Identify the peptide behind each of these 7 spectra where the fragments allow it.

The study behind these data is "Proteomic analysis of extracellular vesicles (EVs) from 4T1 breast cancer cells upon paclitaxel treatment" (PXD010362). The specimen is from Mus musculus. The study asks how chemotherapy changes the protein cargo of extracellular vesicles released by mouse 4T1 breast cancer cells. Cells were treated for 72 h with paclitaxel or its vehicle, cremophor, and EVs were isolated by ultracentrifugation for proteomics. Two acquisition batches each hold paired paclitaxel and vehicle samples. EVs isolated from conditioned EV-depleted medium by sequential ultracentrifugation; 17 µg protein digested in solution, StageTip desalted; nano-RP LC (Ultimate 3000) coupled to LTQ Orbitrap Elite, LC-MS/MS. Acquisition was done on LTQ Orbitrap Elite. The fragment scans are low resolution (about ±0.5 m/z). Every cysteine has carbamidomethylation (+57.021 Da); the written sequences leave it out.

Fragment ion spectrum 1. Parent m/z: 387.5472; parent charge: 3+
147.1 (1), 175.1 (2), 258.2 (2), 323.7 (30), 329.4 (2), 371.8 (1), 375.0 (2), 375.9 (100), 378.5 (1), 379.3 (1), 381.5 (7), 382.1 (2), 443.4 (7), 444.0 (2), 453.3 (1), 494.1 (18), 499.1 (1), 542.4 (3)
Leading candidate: not identified

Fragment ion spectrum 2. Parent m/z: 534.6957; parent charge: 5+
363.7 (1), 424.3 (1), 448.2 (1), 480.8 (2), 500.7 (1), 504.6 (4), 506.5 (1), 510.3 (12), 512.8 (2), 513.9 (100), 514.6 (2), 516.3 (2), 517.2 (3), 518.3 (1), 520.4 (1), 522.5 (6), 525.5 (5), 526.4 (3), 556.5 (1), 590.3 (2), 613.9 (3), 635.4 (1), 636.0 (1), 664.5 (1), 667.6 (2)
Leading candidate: unassigned

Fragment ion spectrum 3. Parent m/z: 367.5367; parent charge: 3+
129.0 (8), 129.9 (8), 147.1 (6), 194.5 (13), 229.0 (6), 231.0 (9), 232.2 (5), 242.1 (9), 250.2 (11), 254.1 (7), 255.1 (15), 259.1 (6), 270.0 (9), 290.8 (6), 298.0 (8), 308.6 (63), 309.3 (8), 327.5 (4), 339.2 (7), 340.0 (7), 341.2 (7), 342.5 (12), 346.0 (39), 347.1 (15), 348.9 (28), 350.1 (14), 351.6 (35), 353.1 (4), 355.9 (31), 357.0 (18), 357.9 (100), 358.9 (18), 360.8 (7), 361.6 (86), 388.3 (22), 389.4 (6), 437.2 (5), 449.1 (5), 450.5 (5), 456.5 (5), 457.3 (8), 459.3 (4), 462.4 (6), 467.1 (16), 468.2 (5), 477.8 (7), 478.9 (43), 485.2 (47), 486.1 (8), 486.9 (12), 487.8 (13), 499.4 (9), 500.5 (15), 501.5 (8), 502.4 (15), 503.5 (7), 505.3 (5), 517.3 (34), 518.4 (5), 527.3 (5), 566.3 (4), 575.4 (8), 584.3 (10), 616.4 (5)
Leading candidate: no reliable match

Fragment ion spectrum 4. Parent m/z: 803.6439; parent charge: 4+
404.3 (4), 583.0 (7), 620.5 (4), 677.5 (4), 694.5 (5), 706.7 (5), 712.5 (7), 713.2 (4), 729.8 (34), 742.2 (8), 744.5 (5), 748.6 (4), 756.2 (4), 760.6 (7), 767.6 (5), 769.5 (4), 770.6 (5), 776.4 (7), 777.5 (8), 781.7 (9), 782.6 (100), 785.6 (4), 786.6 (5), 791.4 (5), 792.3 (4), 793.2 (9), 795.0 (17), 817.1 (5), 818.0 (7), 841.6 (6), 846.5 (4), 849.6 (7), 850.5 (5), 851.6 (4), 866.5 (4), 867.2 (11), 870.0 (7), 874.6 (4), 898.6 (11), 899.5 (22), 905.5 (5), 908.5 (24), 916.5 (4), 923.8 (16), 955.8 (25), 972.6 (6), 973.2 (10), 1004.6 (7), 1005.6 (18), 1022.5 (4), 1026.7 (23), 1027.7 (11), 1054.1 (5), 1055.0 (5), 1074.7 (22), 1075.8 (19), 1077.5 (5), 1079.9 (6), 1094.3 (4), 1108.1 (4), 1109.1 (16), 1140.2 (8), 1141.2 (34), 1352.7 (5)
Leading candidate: no confident match

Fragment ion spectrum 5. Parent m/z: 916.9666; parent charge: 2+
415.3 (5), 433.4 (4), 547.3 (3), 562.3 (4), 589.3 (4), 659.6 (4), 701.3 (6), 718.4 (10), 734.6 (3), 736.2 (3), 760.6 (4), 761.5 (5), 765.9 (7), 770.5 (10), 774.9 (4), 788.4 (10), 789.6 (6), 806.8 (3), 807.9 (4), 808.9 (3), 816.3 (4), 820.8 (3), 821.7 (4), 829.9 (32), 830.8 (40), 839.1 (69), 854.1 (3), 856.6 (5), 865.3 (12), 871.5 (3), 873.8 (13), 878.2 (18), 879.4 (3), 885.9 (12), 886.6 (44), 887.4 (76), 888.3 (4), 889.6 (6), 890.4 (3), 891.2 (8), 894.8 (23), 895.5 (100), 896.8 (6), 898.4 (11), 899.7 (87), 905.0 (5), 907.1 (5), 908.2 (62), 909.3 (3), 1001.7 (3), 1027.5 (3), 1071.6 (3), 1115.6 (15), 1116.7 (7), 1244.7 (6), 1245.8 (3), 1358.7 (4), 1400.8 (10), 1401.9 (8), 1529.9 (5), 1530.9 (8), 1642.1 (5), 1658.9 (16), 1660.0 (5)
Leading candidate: none found

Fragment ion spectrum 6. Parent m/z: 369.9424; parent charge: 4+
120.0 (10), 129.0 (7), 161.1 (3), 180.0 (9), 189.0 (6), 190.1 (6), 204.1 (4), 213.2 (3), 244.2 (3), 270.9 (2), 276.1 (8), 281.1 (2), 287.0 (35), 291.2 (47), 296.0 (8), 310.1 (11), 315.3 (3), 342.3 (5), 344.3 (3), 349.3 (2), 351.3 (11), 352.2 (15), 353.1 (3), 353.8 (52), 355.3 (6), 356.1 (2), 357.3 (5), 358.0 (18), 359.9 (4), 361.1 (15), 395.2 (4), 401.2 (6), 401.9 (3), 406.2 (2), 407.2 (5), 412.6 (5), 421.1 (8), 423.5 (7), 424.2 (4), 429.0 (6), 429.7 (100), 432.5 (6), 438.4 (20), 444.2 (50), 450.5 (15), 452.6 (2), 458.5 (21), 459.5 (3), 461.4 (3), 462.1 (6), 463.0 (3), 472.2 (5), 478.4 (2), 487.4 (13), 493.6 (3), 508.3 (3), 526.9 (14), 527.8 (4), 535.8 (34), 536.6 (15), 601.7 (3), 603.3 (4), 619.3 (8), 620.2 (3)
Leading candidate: unknown

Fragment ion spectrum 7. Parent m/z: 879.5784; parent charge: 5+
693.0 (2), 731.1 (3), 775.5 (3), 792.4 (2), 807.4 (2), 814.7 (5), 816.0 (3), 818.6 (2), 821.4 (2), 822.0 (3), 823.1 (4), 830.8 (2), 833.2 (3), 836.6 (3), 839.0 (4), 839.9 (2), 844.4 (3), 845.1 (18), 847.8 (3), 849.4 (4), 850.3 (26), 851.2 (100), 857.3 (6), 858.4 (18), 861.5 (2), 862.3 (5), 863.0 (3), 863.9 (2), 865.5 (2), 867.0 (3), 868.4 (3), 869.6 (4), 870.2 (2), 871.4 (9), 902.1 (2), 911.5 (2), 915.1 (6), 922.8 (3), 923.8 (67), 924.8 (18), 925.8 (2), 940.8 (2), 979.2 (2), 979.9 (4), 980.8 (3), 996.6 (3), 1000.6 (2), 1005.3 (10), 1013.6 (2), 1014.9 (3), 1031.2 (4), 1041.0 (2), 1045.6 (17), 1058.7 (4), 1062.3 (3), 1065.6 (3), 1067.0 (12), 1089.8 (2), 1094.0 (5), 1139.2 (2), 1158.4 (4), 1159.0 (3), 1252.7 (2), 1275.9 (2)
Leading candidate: no peptide assigned